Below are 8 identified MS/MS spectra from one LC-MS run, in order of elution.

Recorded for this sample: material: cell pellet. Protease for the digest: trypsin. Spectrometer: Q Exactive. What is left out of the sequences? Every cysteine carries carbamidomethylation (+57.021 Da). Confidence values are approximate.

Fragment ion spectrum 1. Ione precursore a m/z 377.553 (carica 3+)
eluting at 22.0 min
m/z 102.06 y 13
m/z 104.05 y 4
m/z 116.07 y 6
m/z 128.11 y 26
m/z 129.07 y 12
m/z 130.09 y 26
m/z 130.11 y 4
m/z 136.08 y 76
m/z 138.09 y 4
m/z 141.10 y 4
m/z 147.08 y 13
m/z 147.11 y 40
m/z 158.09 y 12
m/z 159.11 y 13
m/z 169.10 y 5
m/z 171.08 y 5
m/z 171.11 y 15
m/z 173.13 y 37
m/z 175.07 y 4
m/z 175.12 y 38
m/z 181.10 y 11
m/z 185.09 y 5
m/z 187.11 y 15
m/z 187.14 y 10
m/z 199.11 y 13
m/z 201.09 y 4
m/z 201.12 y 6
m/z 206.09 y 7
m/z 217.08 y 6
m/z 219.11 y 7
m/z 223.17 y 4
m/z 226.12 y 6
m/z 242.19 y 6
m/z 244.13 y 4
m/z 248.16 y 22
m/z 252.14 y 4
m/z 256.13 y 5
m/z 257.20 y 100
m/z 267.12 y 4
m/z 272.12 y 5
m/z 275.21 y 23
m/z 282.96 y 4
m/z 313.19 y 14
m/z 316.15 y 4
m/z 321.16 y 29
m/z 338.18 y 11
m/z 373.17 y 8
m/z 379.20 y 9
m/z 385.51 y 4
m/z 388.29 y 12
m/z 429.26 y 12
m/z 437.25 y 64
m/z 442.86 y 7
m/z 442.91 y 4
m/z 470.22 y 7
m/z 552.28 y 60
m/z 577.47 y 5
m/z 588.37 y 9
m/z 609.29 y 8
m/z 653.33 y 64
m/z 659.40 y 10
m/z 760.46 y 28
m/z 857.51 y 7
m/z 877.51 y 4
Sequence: VSSPTAAEIKK
Confidence: near certain
Modified residues: none; Calculated monoisotopic mass: 1129.6343 Da; Explained intensity: 35%; Precursor neutral mass: 1129.637 Da
Fragment annotation: 257.20 [y2-H2O] | 147.11 [y1] | 760.46 [y7] | 130.09 [y1-NH3] | 275.21 [y2] | 187.11 [b2] | 159.11 [a2] | 102.06 [imm E] | 429.26 [y8 2+] | 388.29 [y3] | 659.40 [y6] | 588.37 [y5] | 373.17 [SSPT internal] | 470.22 [PTAAE internal] | 857.51 [y8] | 226.12 [TAA-H2O internal] | 256.13 [b3-H2O] | 272.12 [SSP internal] | 169.10 [b2-H2O] | 244.13 [TAA internal]

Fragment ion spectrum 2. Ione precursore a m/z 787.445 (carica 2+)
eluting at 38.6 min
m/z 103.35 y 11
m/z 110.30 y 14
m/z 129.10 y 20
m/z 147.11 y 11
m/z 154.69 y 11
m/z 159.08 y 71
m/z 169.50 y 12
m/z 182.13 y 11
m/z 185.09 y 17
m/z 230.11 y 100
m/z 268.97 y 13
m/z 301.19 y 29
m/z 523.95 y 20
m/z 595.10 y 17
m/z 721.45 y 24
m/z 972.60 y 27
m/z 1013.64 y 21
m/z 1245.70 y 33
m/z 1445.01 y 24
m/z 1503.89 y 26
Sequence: TGAVEGSPVTLSLSKK
Confidence: very likely
Modified residues: none; Calculated monoisotopic mass: 1572.8723 Da; Explained intensity: 55%; Precursor neutral mass: 1572.875 Da
Fragment annotation: 230.11 [b3] | 159.08 [b2] | 1245.70 [y12] | 972.60 [y9] | 129.10 [y1-H2O] | 185.09 [SP internal] | 147.11 [y1]

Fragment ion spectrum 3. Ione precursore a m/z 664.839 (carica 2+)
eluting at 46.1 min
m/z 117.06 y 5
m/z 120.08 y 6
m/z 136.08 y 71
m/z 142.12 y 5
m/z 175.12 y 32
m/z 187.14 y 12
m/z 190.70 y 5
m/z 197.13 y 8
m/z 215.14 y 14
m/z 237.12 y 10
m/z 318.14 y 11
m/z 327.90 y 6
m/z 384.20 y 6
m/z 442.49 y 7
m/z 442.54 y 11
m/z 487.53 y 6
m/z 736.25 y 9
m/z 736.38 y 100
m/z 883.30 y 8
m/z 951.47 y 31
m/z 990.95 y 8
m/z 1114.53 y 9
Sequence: ITYSQPGYMLR
Confidence: very likely
Modified residues: none; Calculated monoisotopic mass: 1327.6595 Da; Explained intensity: 75%; Precursor neutral mass: 1327.663 Da
Fragment annotation: 736.38 [y6] | 136.08 [imm Y] | 175.12 [y1] | 951.47 [y8] | 215.14 [b2] | 187.14 [a2] | 318.14 [PGY internal] | 1114.53 [y9] | 197.13 [b2-H2O]

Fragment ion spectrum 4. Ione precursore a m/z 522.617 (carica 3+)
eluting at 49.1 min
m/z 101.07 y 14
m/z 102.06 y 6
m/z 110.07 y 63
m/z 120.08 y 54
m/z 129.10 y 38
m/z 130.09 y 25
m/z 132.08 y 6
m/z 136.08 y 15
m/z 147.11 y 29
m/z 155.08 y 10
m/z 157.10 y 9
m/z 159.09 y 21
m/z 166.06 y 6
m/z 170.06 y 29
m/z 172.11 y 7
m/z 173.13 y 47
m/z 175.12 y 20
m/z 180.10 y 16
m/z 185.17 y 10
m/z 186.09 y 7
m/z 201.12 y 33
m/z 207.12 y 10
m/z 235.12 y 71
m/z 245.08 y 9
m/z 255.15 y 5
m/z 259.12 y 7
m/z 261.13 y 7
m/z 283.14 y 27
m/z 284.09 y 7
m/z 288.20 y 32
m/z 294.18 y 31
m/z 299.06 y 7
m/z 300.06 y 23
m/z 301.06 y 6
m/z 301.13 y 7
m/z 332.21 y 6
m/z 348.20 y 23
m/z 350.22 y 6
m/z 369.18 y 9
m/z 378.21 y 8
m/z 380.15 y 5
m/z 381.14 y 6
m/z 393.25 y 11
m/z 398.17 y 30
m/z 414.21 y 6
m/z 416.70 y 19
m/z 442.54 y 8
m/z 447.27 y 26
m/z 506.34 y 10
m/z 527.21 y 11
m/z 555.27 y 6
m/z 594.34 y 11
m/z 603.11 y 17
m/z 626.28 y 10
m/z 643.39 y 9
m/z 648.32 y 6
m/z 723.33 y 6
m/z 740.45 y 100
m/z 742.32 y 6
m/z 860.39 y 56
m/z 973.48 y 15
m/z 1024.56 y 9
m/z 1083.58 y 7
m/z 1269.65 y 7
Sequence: ISPGQDEVPHLVFK
Confidence: near certain
Modified residues: none; Calculated monoisotopic mass: 1564.8249 Da; Explained intensity: 51%; Precursor neutral mass: 1564.829 Da
Fragment annotation: 740.45 [y6] | 110.07 [imm H] | 120.08 [imm F] | 173.13 [a2] | 129.10 [y1-H2O] | 201.12 [b2] | 294.18 [y2] | 398.17 [PGQD internal] | 147.11 [y1] | 283.14 [PGQ internal] | 447.27 [VPHL internal] | 130.09 [y1-NH3] | 348.20 [PHL internal] | 101.07 [imm Q] | 393.25 [y3] | 506.34 [y4] | 626.28 [PGQDEV internal] | 643.39 [y5] | 102.06 [imm E] | 350.22 [HLV internal]

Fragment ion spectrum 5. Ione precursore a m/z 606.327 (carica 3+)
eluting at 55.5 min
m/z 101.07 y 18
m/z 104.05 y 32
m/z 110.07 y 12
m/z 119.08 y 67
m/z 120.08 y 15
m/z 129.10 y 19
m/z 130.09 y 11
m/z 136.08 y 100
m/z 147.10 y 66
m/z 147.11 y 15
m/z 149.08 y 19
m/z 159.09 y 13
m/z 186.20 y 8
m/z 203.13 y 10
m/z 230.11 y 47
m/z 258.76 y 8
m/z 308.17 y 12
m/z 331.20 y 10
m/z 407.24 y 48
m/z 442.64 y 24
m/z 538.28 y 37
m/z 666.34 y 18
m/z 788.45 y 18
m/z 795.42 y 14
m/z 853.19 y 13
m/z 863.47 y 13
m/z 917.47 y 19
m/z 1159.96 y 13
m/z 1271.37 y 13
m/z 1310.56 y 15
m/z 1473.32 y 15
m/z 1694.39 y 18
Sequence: HGLVMQYSIAENTIIK
Confidence: very likely
Modified residues: none; Calculated monoisotopic mass: 1815.9553 Da; Explained intensity: 45%; Precursor neutral mass: 1815.959 Da
Fragment annotation: 136.08 [imm Y] | 407.24 [b4] | 538.28 [b5] | 104.05 [imm M] | 129.10 [y1-H2O] | 666.34 [b6] | 788.45 [y7] | 101.07 [imm Q] | 147.11 [y1] | 110.07 [imm H] | 308.17 [b3] | 130.09 [y1-NH3]

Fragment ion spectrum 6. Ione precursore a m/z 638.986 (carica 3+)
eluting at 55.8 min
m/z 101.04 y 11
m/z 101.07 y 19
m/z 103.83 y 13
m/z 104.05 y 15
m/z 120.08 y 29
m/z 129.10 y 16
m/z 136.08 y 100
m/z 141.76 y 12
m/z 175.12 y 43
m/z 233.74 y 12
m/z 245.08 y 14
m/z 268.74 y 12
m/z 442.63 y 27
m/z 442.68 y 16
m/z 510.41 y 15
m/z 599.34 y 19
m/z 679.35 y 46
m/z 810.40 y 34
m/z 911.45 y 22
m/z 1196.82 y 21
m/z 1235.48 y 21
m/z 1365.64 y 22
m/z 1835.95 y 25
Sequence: KLDELYNQTMQQFTR
Confidence: very likely
Modified residues: none; Calculated monoisotopic mass: 1913.9305 Da; Explained intensity: 60%; Precursor neutral mass: 1913.936 Da
Fragment annotation: 136.08 [imm Y] | 679.35 [y5] | 175.12 [y1] | 810.40 [y6] | 120.08 [imm F] | 911.45 [y7] | 101.07 [imm Q] | 599.34 [b5] | 104.05 [imm M] | 245.08 [DE internal]

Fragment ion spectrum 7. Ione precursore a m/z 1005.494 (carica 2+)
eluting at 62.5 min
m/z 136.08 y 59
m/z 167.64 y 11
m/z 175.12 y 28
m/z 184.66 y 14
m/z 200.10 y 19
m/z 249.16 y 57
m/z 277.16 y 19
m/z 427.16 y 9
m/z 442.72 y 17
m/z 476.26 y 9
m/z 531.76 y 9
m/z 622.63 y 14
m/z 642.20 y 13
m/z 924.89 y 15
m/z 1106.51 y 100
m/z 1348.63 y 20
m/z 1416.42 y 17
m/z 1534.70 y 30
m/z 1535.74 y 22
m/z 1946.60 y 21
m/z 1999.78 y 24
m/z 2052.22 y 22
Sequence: YLAQWELPNYATGNVDR
Confidence: very likely
Modified residues: none; Calculated monoisotopic mass: 2008.9643 Da; Explained intensity: 62%; Precursor neutral mass: 2008.973 Da
Fragment annotation: 1106.51 [y10] | 136.08 [imm Y] | 249.16 [a2] | 1534.70 [y13] | 175.12 [y1] | 1348.63 [y12] | 277.16 [b2] | 200.10 [AQ internal] | 476.26 [b4]

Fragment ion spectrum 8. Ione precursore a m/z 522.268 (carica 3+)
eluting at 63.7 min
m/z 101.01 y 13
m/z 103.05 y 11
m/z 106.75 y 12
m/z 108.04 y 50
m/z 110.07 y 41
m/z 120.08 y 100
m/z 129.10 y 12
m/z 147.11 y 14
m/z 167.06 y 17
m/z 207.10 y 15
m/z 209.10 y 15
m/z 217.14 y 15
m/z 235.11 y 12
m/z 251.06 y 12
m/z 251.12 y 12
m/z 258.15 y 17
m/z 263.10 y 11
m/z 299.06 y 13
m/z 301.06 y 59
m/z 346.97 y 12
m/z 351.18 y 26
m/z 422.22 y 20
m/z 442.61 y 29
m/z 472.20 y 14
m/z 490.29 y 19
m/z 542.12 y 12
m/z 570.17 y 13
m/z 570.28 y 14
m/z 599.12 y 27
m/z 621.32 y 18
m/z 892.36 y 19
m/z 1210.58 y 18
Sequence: AAAHAFIDFMLTEK
Confidence: very likely
Modified residues: none; Calculated monoisotopic mass: 1563.7755 Da; Explained intensity: 39%; Precursor neutral mass: 1563.782 Da
Fragment annotation: 120.08 [imm F] | 110.07 [imm H] | 351.18 [b4] | 422.22 [b5] | 490.29 [y4] | 621.32 [y5] | 258.15 [y2-H2O] | 147.11 [y1] | 129.10 [y1-H2O]